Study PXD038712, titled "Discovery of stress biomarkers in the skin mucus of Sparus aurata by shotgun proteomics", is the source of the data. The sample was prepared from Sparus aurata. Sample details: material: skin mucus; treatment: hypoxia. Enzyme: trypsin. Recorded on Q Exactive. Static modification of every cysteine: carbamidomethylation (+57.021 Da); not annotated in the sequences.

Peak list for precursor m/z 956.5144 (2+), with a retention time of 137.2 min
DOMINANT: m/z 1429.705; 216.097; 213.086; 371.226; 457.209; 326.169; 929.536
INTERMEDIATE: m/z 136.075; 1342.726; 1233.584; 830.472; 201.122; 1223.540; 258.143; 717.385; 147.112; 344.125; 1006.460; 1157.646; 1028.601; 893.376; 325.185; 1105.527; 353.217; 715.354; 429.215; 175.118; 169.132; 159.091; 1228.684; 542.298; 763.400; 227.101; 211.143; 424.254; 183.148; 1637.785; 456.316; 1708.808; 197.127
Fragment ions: 147.112 (y1), 717.385 (y7), 830.472 (y8), 929.536 (y9), 1028.601 (y10), 1157.646 (y11), 1228.684 (y12), 1342.726 (y13), 211.143 (b2), 326.169 (b3), 457.209 (b4), 201.122 (y2-NH3), 183.148 (a2), 429.215 (a4), 344.125 (int. PDM)
ID: LPDMLNAEVVLGNVQTAK
Probability correct: 99%
Mods: none; Molecular formula: C83H142N22O27S; Calculated mass: 1911.0135 Da; Precursor mass error: +0.4 ppm; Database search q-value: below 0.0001; Measured neutral mass: 1911.014 Da; Residues the ladder does not order: L1-P2, G12-A17